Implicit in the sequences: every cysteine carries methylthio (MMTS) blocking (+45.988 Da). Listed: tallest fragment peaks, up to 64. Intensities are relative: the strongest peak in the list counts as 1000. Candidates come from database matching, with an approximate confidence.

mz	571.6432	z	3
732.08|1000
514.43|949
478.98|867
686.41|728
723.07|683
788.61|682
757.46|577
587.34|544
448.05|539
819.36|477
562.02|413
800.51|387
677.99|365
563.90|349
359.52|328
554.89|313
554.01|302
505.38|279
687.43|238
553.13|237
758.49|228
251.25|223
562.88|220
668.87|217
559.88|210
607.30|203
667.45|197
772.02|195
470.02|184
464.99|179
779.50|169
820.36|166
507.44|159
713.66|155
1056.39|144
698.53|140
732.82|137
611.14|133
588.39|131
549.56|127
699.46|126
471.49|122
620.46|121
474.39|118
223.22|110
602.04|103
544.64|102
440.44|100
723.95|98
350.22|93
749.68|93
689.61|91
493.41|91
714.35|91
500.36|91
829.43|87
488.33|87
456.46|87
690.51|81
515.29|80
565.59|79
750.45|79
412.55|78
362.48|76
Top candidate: HLEINPDHAVIDALR
Estimated confidence: 0.99
Modifications: none
Calculated mass: 1711.9006 Da
Mass error: +4.2 ppm
Bond coverage: 12 of 14
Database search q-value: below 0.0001
Measured neutral mass: 1711.908 Da
Order taken from the database: P6-D7, L14-R15
Ions assigned:
732.08|1000 = y(13)^2
514.43|949 = b(9)^2
478.98|867 = b(8)^2
686.41|728 = y(6)
723.07|683 = ?
788.61|682 = y(14)^2
757.46|577 = y(7)
587.34|544 = y(5)
448.05|539 = y(8)^2
819.36|477 = b(7)
562.02|413 = ?
800.51|387 = ?
677.99|365 = b(12)^2
563.90|349 = b(10)^2
359.52|328 = ?
554.89|313 = b(10)-18^2
554.01|302 = y(10)^2
505.38|279 = y(9)^2 or b(9)-18^2
687.43|238 = y(6)+i
553.13|237 = ?
758.49|228 = y(7)+i
251.25|223 = b(2)
562.88|220 = ?
668.87|217 = b(12)-18^2
559.88|210 = ?
607.30|203 = b(5)
667.45|197 = y(12)^2
772.02|195 = ?
470.02|184 = ?
464.99|179 = ?
779.50|169 = ?
820.36|166 = b(7)+i
507.44|159 = ?
713.66|155 = b(13)^2
1056.39|144 = ?
698.53|140 = ?
732.82|137 = ?
611.14|133 = ?
588.39|131 = y(5)+i
549.56|127 = ?
699.46|126 = ?
471.49|122 = ?
620.46|121 = b(11)^2
474.39|118 = y(4)
223.22|110 = a(2)
602.04|103 = ?
544.64|102 = ?
440.44|100 = ?
723.95|98 = ?
350.22|93 = ?
749.68|93 = ?
689.61|91 = ?
493.41|91 = b(4)
714.35|91 = ?
500.36|91 = ?
829.43|87 = ?
488.33|87 = ?
456.46|87 = ?
690.51|81 = ?
515.29|80 = ?
565.59|79 = precursor-18^3
750.45|79 = ?
412.55|78 = ?
362.48|76 = ?

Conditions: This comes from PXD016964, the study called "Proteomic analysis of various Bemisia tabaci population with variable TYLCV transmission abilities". Sample from Bemisia tabaci. Conditions of this sample: material: whole adult insects; medium: cotton seedlings. Digestion was done with trypsin. The data come from LTQ Orbitrap Velos. Fragment tolerance: 0.5 m/z.